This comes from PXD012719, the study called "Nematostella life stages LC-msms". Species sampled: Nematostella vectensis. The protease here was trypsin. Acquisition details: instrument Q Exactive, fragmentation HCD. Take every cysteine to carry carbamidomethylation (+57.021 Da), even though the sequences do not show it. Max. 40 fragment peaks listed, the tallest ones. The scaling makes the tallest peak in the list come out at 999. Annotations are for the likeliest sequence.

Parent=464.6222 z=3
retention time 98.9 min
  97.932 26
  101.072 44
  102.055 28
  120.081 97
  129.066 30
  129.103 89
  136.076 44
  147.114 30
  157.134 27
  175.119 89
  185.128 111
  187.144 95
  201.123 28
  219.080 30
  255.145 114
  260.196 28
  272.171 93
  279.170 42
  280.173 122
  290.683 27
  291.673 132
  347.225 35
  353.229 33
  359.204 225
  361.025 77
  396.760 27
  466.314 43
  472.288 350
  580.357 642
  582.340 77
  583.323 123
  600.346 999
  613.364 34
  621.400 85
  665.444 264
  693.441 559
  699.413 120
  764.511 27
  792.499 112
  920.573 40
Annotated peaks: 175.119 = y1 +R; 272.171 = y2 +P; 359.204 = y3 +S; 472.288 = y4 +I; 600.346 = y5 +Q; 699.413 = y6 +V; 353.229 = b3 +(+26)-RGI; 466.314 = b4 +L; 580.357 = b5 +N; 290.683 = b5++; 693.441 = b6 +L; 347.225 = b6++; 396.760 = b7++ +V; 920.573 = b8 +Q; 255.145 = y2-NH3; 582.340 = y5-H2O; 583.323 = y5-NH3; 291.673 = y5-H2O++; 665.444 = a6; 201.123 = int. IS; 101.072 = imm(Q)
Proposed sequence: (+26)-RGILNLVQISPR (70%)
Observed mass: 1390.845 Da